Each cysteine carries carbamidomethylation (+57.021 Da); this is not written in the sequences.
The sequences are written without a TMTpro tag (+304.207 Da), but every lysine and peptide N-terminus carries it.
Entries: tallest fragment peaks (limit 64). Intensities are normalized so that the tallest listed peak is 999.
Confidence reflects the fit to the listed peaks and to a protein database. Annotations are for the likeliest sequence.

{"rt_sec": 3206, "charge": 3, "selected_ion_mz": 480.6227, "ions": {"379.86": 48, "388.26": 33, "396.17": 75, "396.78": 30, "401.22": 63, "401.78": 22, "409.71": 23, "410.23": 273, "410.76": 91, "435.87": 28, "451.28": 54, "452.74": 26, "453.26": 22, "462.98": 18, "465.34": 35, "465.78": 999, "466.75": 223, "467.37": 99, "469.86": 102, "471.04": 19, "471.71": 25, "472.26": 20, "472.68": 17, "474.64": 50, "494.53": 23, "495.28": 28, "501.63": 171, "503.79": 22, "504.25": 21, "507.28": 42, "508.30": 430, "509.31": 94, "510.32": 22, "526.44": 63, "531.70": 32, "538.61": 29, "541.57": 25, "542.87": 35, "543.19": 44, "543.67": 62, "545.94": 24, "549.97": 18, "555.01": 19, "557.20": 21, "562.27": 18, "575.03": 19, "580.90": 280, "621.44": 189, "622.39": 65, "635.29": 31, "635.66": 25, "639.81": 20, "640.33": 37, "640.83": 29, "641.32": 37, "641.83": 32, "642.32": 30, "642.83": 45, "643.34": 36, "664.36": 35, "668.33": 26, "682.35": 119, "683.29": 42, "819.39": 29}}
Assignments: [(508.30, "y(2)"), (410.23, "b(4)^2"), (621.44, "y(3)"), (682.35, "b(3)"), (509.31, "y(2)+i"), (622.39, "y(3)+i"), (451.28, "y(1)"), (683.29, "b(3)+i"), (664.36, "b(3)-H2O"), (819.39, "b(4)")]
Peptide candidates:
#1 EFTHLGK (prob. 0.99)
Chemical formula: C54[13C]14H108N12[15N]4O17 | Error: +2.3 ppm | Bond coverage: 4 of 6 | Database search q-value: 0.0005 | Source protein: Vitamin D-binding protein (GC, F6WR51) | Observed mass: 1438.846 Da | Residues the ladder does not order: E1-T3

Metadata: Origin (species): Macaca mulatta. Adult male rhesus macaques consumed daily THC edibles with stepwise dose increases, then stopped THC; each animal served as its own control. Seminal fluid was sampled before THC, at moderate and heavy THC doses, and after discontinuation, and compared by TMT quantitative proteomics. Experimental condition: run type: fraction series; material: seminal fluid; mixed conditions: pre-THC, moderate THC, heavy THC and post-discontinuation samples plus pooled reference. The protein sample was treated with trypsin for digestion. Measured on Orbitrap Fusion. Expect fragment mass errors of up to 0.5 m/z.